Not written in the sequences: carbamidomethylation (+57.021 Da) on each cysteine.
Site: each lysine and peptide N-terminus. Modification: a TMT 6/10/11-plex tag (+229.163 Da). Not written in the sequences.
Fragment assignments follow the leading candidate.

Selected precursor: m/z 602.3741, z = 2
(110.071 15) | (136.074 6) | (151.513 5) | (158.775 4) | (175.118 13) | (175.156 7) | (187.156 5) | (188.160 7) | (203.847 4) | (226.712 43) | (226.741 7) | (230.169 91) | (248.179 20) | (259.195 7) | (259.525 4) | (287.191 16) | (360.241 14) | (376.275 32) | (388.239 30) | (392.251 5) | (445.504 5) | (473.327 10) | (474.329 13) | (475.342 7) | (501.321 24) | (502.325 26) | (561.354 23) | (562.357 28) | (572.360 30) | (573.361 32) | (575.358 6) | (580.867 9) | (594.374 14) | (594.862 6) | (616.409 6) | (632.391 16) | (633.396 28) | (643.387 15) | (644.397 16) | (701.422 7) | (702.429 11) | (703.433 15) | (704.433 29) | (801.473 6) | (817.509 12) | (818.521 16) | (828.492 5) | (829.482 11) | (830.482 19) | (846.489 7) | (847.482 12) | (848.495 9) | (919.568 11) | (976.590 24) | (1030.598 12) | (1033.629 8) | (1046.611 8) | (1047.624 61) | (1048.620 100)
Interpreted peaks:
230.17	whole tag
376.28	y1
572.36	b4
388.24	b2
501.32	b3
561.35	y3
287.19	b1
632.39	y4
703.43	y5
360.24	a2
473.33	a3
259.20	a1
Peptide candidates: {"GTIAAGQK": "high"}
Formula: C47[13C]8H96N12[15N]2O15
Theoretical neutral mass: 1202.7389 Da
Precursor error: -4.3 ppm
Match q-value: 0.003
Precursor neutral mass: 1202.734 Da
Residues the ladder does not order: G6-Q7

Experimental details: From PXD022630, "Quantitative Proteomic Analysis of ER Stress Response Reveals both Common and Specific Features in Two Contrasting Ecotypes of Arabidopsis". The sample was obtained from Arabidopsis thaliana. Recorded for this sample: material: whole seedlings. Proteins were cut into peptides with trypsin. The instrument was Q Exactive, and the fragmentation method was HCD.